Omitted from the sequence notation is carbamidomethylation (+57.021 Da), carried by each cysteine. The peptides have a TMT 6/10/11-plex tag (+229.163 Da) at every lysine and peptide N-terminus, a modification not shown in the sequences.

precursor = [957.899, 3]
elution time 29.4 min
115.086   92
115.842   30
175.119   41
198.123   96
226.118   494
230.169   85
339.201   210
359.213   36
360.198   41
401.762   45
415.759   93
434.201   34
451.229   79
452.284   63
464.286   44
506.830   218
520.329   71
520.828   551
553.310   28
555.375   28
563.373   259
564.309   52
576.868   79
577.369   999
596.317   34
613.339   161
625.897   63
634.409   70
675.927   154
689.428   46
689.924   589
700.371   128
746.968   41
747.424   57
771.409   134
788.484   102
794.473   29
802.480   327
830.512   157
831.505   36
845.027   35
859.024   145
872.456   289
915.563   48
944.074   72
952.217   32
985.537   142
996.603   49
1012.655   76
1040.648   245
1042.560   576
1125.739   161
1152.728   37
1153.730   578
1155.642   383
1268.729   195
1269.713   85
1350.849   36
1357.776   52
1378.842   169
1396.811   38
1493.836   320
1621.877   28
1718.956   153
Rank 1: ENKPLIPQPQILGLTASPGVGGAR
Conf.: 99%
Modified residues: only the fixed ones
Formula: C123[13C]8H221N33[15N]2O36
Theoretical neutral mass: 2870.6748 Da
Bond coverage: 17 of 23
Measured neutral mass: 2870.675 Da
Fragment ions: b6^2 at 577.37, b8^2 at 689.92, b6 at 1153.73, y12 at 1042.56, b5^2 at 520.83, internal PQ at 226.12, y13 at 1155.64, b10^2 at 802.48, y16 at 1493.84, y10 at 872.46, b5 at 1040.65, internal IPQ at 339.20, y14 at 1268.73, b8 at 1378.84, y7 at 613.34, a6 at 1125.74, b3 at 830.51, y18 at 1718.96, b11^2 at 859.02, y11 at 985.54, y9 at 771.41, y8 at 700.37, internal PQ-CO at 198.12, b3^2 at 415.76, tag ion at 230.17, internal PQPQ at 451.23, a5 at 1012.66, b13^2 at 944.07, b7^2 at 625.90, internal LIPQ at 452.28, y16^2 at 747.42, internal PQPQI at 564.31, b12^2 at 915.56, b4^2 at 464.29, y1 at 175.12, y4 at 360.20, a8 at 1350.85, b1 at 359.21, y7-NH3 at 596.32, precursor-NH3^3 at 952.22

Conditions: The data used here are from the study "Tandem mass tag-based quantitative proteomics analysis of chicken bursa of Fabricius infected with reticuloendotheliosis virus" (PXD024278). The specimen is from Gallus gallus. Proteolysis: trypsin. Acquired on Q Exactive Plus with HCD.